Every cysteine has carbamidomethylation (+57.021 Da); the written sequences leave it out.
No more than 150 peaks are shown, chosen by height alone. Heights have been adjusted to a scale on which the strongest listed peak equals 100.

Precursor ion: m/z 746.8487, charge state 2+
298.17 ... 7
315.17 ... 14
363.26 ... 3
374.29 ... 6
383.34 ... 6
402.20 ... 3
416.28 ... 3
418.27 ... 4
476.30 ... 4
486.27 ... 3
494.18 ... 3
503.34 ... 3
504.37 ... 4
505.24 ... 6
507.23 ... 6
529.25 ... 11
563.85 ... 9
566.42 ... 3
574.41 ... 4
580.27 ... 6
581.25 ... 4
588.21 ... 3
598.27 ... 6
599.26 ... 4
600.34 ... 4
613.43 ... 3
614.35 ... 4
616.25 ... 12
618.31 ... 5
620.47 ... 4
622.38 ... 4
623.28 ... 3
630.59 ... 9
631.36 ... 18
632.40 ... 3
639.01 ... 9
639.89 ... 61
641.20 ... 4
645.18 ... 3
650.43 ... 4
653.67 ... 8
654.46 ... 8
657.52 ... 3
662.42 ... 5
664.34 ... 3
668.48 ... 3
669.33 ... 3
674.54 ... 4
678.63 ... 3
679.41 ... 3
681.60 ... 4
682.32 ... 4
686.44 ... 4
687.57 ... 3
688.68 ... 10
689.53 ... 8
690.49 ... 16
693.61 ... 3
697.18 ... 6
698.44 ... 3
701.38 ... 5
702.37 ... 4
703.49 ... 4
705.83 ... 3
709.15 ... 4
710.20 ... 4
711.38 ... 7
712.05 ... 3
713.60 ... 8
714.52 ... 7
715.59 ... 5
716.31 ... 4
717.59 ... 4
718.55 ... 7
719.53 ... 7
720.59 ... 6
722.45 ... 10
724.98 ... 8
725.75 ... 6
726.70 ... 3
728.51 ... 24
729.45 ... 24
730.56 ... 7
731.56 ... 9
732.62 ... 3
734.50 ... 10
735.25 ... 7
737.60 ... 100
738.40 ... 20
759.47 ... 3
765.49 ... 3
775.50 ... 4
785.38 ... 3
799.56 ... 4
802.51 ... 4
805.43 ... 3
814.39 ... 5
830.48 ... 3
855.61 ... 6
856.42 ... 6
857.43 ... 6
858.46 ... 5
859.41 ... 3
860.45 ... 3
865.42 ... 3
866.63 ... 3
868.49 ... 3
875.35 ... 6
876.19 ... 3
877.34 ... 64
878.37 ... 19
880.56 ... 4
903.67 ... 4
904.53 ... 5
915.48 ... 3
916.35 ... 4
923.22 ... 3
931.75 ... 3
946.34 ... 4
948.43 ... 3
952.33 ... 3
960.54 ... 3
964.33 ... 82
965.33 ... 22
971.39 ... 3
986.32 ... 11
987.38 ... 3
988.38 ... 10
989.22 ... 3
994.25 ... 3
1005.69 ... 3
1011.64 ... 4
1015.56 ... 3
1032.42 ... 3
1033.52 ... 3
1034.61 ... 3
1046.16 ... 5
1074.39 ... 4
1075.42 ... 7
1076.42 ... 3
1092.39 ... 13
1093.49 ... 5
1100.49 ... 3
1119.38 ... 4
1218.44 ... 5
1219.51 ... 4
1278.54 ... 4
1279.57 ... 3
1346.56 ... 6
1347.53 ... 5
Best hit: ITWQSPCDMVQK
Chance of being right: 99%
Elemental formula: C64H101N17O20S2
Theoretical neutral mass: 1491.6850 Da
Precursor mass error: -1.5 ppm
Intensity explained: 44%
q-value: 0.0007
Order taken from the database: P6-D8
Peak identities:
- 374.29: y3+
- 505.24: y4+
- 529.25: b4+
- 598.27: b5-H2O+
- 616.25: b5+
- 639.89: y10++
- 690.49: y11++
- 737.60: precursor-H2O++
- 877.34: y7+
- 878.37: y7+ M+1
- 946.34: y8-H2O+
- 964.33: y8+
- 965.33: y8+ M+1
- 971.39: b8-NH3+
- 988.38: b8+
- 989.22: b8+ M+1
- 1074.39: y9-H2O+
- 1075.42: y9-NH3+
- 1076.42: y9-NH3+ M+1
- 1092.39: y9+
- 1093.49: y9+ M+1
- 1119.38: b9+
- 1218.44: b10+
- 1219.51: b10+ M+1
- 1278.54: y10+
- 1279.57: y10+ M+1
- 1346.56: b11+
- 1347.53: b11+ M+1

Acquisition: The analysed material came from Magallana gigas. Sample conditions: material: gill mitochondria; extract: phosphoprotein-enriched mitochondrial proteins. The protease used was trypsin. The data were collected using CID fragmentation. MS2 resolution: low (0.5 m/z tolerance).